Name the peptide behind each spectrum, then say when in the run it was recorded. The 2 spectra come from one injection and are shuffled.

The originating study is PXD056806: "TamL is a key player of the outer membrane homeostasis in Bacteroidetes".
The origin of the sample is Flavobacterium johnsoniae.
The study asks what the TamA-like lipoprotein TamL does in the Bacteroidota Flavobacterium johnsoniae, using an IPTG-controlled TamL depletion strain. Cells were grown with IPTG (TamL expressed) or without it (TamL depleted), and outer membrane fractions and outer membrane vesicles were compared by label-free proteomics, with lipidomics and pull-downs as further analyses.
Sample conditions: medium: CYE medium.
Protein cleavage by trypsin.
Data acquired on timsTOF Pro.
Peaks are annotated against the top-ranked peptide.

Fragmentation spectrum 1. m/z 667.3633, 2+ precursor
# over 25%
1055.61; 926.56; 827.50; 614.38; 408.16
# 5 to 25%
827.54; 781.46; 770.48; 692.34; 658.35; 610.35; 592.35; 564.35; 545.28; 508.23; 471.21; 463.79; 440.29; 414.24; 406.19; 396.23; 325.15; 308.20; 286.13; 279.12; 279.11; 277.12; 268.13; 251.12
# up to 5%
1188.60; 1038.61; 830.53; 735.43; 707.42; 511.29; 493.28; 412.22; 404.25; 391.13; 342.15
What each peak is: 404.25: y4 | 614.38: y6 +PL | 770.48: y8 +GV | 827.50: y9 +G | 926.56: y10 +V | 463.79: y10²⁺ | 1055.61: y11 +E | 279.12: b2 +MF | 408.16: b3 +E | 251.12: a2 | 658.35: p-H2O²⁺ | 277.12: int. FE
Interpretation: MFEVGGVPLSVAK
Match probability: 0.99
Elution time: 71.4 minutes

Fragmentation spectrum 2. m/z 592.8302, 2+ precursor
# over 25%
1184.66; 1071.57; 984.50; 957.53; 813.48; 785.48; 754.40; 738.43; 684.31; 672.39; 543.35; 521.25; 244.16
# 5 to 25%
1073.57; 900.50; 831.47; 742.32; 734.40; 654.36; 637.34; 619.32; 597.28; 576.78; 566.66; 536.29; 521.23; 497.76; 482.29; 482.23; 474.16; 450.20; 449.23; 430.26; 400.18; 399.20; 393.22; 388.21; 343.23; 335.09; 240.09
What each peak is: 244.16: y2 +PK | 343.23: y3 +V | 543.35: y5 +IS | 672.39: y6 +E | 785.48: y7 +L | 900.50: y8 +D | 957.53: y9 +G | 1071.57: y10 +N | 536.29: y10²⁺ | 400.18: b4
Interpretation: LNGDLEISVPK
Match probability: 0.99
Elution time: 56.4 minutes